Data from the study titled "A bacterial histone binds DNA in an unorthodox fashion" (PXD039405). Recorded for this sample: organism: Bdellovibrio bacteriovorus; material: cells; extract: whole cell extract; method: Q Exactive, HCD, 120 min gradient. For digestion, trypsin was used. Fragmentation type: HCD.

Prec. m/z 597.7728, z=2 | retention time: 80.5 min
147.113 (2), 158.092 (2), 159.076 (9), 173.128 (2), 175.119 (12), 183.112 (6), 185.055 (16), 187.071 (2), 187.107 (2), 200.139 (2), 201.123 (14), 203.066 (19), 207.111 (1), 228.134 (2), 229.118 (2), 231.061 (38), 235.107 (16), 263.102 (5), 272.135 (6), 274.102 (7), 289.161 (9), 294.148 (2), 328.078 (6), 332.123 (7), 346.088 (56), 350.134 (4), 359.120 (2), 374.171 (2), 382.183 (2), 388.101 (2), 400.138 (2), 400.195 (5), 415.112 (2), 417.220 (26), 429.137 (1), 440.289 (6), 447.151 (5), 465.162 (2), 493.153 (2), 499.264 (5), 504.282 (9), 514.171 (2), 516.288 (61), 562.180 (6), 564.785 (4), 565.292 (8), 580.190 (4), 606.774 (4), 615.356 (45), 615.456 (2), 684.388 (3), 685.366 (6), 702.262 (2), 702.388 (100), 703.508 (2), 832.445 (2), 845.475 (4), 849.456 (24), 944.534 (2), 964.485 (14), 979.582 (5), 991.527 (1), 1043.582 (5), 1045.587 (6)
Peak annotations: 158.092 is y1-NH3, 175.119 is y1, 187.107 is int(SV), 200.139 is int(VQ-CO), 203.066 is a2, 207.111 is int(FS-CO), 228.134 is int(VQ), 231.061 is b2, 235.107 is int(FS), 263.102 is int(DF), 272.135 is y2-NH3, 289.161 is y2, 328.078 is b3-H2O, 332.123 is int(DFS-H2O), 346.088 is b3, 350.134 is int(DFS), 400.195 is y3-NH3, 417.220 is y3, 465.162 is a4, 493.153 is b4, 499.264 is y4-NH3, 516.288 is y4, 562.180 is b5-H2O, 580.190 is b5, 615.356 is y5, 685.366 is y6-NH3, 702.388 is y6, 849.456 is y7, 964.485 is y8
Assignment: DDDFSVVQNR 99%
Precursor error: -0.2 ppm | Backbone bonds with an ion: 8 of 9 | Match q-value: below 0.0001 | Measured neutral mass: 1193.531 Da | Residues the ladder does not order: none